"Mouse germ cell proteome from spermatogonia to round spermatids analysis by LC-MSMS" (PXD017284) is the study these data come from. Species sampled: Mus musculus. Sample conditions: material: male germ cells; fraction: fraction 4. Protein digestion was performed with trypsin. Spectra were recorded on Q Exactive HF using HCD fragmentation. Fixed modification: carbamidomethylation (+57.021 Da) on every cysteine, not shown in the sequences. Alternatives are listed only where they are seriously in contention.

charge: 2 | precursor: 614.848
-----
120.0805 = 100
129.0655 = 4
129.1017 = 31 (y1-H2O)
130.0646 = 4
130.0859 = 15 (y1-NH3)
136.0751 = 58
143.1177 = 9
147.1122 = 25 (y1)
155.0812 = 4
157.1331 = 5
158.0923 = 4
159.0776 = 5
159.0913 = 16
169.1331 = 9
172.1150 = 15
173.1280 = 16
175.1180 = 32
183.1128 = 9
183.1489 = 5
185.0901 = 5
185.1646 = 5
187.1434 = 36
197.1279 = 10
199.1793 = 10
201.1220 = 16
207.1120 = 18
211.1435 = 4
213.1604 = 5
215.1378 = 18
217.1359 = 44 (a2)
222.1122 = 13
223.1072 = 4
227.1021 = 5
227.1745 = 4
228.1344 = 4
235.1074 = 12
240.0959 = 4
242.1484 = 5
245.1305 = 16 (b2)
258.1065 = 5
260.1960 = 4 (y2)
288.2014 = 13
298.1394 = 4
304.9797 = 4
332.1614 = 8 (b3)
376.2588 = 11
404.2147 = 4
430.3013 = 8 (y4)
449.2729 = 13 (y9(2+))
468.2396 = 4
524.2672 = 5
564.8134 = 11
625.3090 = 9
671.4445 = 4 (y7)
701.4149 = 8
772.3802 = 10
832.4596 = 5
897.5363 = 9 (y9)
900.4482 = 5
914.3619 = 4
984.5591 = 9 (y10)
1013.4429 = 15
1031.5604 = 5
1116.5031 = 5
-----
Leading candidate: MLSPEAAVGLLK
Certainty: 99%
Explained intensity: 24%
Cleavages seen: 6 of 11
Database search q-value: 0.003
Measured neutral mass: 1227.681 Da
Residues whose order the peaks leave open: M1-L2, P4-E5, A6-V8, G9-L10